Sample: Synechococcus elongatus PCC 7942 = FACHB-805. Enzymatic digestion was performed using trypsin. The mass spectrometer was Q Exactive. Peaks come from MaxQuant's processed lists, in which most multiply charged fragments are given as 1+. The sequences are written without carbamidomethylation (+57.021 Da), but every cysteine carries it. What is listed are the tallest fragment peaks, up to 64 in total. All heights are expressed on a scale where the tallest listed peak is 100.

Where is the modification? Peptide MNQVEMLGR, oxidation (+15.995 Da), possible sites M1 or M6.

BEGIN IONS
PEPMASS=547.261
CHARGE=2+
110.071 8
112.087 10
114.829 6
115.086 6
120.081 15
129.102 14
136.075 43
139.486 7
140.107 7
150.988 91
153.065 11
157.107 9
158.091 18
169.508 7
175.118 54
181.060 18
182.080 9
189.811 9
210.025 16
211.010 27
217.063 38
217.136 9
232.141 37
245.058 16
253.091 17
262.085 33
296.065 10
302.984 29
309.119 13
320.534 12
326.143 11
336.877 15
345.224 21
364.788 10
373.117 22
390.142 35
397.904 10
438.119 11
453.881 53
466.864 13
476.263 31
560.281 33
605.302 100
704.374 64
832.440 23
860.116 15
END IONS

For b3 at 390.142, y5 at 605.302 and y6 at 704.374, M1 gives a match and placement on M6 gives none. The site turns out to be M1: M(+15.99)NQVEMLGR.

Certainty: firm
Annotated peaks:
mz,ion
112.087,immonium R-NH3
157.107,y1-H2O
158.091,y1-NH3
175.118,y1
232.141,y2
245.058,b2-NH3
262.085,b2
326.143,b3-CH4SO
345.224,y3
373.117,b3-NH3
390.142,b3
476.263,y4
605.302,y5
704.374,y6
832.440,y7